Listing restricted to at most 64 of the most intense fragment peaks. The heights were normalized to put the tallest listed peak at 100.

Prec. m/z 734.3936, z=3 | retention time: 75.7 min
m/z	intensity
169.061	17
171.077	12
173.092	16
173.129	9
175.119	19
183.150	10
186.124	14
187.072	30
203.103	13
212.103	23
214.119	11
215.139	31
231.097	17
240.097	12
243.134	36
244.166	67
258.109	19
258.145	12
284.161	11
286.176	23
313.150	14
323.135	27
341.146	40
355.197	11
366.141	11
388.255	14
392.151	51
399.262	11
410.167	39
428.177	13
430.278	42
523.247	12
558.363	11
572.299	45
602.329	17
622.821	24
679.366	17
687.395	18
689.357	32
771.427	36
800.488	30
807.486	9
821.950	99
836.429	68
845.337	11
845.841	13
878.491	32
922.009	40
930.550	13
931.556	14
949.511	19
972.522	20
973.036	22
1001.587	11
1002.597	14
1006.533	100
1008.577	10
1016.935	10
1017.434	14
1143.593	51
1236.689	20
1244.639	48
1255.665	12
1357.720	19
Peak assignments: b(2)-18 at 169.061, AT internal at 173.092, y(1) at 175.119, b(2) at 187.072, IT internal at 215.139, b(3)-18 at 240.097, b(3) at 258.109, ITA internal at 286.176, b(4)-18 at 341.146, ITAL internal at 399.262, b(5)-18 at 428.177, y(4) at 430.278, y(11)(2+) at 572.299, y(6) at 602.329, y(12)(2+) at 622.821, y(13)(2+) at 679.366, y(7) at 689.357, y(15)(2+) at 771.427, y(16)(2+) at 821.950, y(8) at 836.429, y(17)(2+) at 878.491, y(18)(2+) at 922.009, y(9) at 949.511, y(10) at 1006.533, y(11) at 1143.593, y(12) at 1244.639, y(13) at 1357.720
Interpretation: EGATSITALLTHGIFSGDAIAR
Reliability: 99%
Other possibilities: none close
Mods: none; Monoisotopic mass: 2200.1488 Da; Precursor error: +4.6 ppm; Share of listed intensity explained: 58%; Bond coverage: 16 of 21; Precursor neutral mass: 2200.159 Da

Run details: The analysed material came from Verticillium dahliae JR2. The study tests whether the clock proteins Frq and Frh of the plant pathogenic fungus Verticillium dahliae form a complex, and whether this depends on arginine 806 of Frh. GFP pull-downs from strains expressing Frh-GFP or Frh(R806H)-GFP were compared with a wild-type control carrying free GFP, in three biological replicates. Sample conditions: strain: JR2; material: mycelium; medium: simulated xylem medium (liquid); time: 2 days. The enzyme used for digestion was trypsin. Precursors were fragmented using HCD; instrument: Q Exactive HF.